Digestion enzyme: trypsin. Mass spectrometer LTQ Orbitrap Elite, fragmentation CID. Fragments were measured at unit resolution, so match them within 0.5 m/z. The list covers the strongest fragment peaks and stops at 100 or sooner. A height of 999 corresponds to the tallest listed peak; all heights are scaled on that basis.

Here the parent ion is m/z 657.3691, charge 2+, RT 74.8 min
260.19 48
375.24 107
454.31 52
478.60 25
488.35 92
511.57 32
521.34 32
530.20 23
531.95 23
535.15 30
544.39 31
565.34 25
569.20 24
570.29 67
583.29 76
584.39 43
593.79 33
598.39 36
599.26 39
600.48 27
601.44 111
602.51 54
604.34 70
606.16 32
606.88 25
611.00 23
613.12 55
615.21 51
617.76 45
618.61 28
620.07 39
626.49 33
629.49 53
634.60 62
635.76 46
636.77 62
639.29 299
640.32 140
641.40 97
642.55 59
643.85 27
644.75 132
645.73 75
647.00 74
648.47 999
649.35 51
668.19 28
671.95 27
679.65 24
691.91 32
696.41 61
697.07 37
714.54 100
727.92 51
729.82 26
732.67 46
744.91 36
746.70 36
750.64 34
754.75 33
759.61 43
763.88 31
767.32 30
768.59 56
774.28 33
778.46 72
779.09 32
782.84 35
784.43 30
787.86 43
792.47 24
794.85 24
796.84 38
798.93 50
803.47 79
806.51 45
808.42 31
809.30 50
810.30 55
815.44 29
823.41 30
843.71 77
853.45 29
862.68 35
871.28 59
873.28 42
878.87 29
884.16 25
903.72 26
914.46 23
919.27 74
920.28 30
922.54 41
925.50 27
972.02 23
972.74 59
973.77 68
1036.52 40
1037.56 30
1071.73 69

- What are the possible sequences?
  QNVEEILLDIK [99%]

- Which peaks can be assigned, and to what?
  - y_2, 260.19
- y_3, 375.24
- b_4-NH3, 454.31
- y_4, 488.35
- b_5-NH3, 583.29
- y_5, 601.44
- y_5+i, 602.51
- precursor-H2O^2, 648.47
- y_6, 714.54
- b_8-NH3, 922.54
- y_9, 1071.73

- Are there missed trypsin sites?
  None.

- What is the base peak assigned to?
  You are looking at precursor-H2O^2 at m/z 648.47, which corresponds to the whole peptide after loss of water.